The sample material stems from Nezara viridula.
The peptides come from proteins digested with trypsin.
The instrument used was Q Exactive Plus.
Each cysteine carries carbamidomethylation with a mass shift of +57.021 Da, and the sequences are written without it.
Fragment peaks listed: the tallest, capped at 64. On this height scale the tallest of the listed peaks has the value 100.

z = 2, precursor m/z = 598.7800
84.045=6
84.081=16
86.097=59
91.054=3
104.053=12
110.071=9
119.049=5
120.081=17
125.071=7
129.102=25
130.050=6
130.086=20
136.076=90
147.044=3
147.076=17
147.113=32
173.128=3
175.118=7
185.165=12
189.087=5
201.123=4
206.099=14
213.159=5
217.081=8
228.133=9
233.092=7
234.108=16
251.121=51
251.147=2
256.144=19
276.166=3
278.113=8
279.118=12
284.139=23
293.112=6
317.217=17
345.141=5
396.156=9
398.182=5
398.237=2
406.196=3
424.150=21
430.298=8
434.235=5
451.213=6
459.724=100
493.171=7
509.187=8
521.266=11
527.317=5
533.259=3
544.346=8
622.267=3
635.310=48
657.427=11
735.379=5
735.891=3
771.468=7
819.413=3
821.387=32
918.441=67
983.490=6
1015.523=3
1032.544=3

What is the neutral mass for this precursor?
1195.545 Da; that is (m/z − 1.00728) times 2.

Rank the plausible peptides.
MFPWNSSTAR
P(correct): 0.99
Other candidates: none

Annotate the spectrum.
104.05 -> immonium M, 120.08 -> immonium F, 175.12 -> y1, 251.12 -> a2, 279.12 -> b2, 398.18 -> int PWN, 434.24 -> y4, 451.21 -> y8-NH3++, 459.72 -> y8++, 521.27 -> y5, 533.26 -> y9++, 635.31 -> y6, 821.39 -> y7, 918.44 -> y8

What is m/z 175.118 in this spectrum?
The peak at m/z 175.118 is y1: the last residue (R), charge 1+.

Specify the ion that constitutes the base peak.
m/z 459.724 corresponds to y8++, i.e. the last 8 residues (PWNSSTAR), charge 2+.

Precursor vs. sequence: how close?
With a calculated m/z of 598.7795, the error comes to +0.9 ppm.

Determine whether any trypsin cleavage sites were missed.
Zero.